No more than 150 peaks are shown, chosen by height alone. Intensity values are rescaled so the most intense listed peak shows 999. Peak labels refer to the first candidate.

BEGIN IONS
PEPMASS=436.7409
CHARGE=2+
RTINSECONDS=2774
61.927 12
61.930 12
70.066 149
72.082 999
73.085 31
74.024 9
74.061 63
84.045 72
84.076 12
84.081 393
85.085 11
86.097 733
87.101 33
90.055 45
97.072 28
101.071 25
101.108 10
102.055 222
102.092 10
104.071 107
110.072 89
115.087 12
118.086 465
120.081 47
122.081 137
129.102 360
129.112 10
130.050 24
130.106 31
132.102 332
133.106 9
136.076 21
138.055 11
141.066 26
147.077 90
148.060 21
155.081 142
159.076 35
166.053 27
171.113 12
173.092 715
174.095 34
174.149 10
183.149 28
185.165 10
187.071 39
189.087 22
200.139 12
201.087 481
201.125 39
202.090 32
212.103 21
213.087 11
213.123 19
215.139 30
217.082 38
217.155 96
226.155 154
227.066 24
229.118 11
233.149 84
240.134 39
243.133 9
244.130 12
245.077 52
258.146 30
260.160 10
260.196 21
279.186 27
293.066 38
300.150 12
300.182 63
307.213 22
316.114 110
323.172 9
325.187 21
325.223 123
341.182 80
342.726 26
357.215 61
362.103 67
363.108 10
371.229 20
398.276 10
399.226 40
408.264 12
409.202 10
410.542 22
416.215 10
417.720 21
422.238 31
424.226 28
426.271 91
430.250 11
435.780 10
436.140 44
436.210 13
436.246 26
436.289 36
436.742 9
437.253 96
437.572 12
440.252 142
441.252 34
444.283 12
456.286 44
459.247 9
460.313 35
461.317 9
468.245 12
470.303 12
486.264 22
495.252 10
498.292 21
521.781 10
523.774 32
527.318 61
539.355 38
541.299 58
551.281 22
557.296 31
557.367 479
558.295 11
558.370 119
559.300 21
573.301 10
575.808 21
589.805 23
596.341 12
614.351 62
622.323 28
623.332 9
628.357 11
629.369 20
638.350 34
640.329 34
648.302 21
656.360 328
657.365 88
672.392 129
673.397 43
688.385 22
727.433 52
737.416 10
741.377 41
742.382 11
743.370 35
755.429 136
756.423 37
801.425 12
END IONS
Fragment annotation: 70.066 (immonium P); 72.082 (immonium V); 73.085 (immonium V+i); 74.061 (immonium T); 84.045 (immonium E-H2O); 84.081 (immonium K-NH3); 85.085 (immonium K-NH3+i); 86.097 (immonium L/I); 87.101 (immonium L/I+i); 101.108 (immonium K); 102.055 (immonium E); 132.102 (y1); 133.106 (y1+i); 173.092 (a2); 174.095 (a2+i); 201.087 (b2); 201.125 (internal VT); 202.090 (b2+i); 213.087 (internal DP); 215.139 (y2-H2O); 217.082 (internal ED-CO); 226.155 (internal PK); 227.066 (internal ED-H2O); 233.149 (y2); 245.077 (internal ED); 279.186 (y5^2); 316.114 (b3); 325.223 (internal PKV); 341.182 (internal DPK); 426.271 (internal PKVT); 436.742 (prec^2); 440.252 (internal DPKV); 441.252 (internal DPKV+i); 460.313 (y4); 461.317 (y4+i); 539.355 (y5-H2O); 557.367 (y5); 558.370 (y5+i); 622.323 (b6-H2O); 623.332 (b6-H2O+i); 640.329 (b6); 672.392 (y6); 673.397 (y6+i); 741.377 (b7); 742.382 (b7+i)
Possible sequences:
1) AEDPKVTL (99%)
Modified residues: none; Formula: C38H65N9O14; Monoisotopic mass: 871.4651 Da; Error: +2.5 ppm; Share of listed intensity explained: 60%; Cleavages seen: 5 of 7; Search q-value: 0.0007; From protein: DNA dC->dU-editing enzyme APOBEC-3G (APOBEC3G, Q9HC16); Residues: 109-116; Measured neutral mass: 871.467 Da; Residues whose order the peaks leave open: A1-E2, K5-V6

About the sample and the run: organism=Homo sapiens. Conditions of this sample: strain: HMy2.C1R transfected with HLA-B*40:02; material: B lymphoblastoid cells; extract: HLA class I-bound peptides (W6/32 immunoaffinity, acid elution). No protease digestion was performed before the peptides were measured. The spectra come from Q Exactive, and fragmentation was by HCD.